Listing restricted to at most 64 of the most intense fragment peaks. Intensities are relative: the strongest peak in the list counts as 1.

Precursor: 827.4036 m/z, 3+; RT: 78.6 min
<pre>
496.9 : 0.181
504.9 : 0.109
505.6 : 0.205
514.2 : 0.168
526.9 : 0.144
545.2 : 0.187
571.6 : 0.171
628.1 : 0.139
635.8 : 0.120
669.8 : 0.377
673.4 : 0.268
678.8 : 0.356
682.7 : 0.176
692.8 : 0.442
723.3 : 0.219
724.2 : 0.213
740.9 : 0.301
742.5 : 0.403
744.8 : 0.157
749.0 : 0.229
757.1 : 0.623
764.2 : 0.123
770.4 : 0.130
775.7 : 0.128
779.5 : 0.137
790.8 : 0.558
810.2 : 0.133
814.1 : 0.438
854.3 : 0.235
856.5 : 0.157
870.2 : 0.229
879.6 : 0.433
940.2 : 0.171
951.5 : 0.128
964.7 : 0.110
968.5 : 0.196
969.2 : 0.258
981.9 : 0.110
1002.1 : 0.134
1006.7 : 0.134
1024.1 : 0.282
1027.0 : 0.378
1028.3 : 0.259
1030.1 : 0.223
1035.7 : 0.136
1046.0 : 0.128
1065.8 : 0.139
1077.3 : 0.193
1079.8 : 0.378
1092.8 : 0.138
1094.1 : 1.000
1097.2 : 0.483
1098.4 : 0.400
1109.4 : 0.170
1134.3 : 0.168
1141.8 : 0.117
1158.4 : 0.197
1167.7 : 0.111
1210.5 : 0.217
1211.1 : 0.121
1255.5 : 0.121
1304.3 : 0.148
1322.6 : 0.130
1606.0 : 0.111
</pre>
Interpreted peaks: 1094.1 (b18 2+); 757.1 (b12 2+); 692.8 (b11 2+); 814.1 (b13 2+); 879.6 (b14 2+); 1028.3 (b17-H2O 2+); 854.3 (y7); 723.3 (y6); 1210.5 (y10); 1158.4 (b19-H2O 2+); 968.5 (y8 or y16-H2O 2+); 1002.1 (b16 2+); 635.8 (b10 2+); 1167.7 (b19 2+)
ID: RKELQENQDEIENMMNAIFK, secure, 99%
PTMs: none | Elemental formula: C104H170N30O36S2 | Calculated monoisotopic mass: 2479.1835 Da | Error: +2.2 ppm | Matched intensity: 31% | Cleavages seen: 8 of 19 | Protein match: Cohesin subunit SA-2 (STAG2, Q8N3U4) | Observed mass: 2479.189 Da

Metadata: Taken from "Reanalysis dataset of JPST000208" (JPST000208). The sample under study is from Homo sapiens. Digestion was done with trypsin. The mass spectrometer used for acquisition was LTQ Orbitrap Velos. Fragment m/z values are accurate only to about 0.5.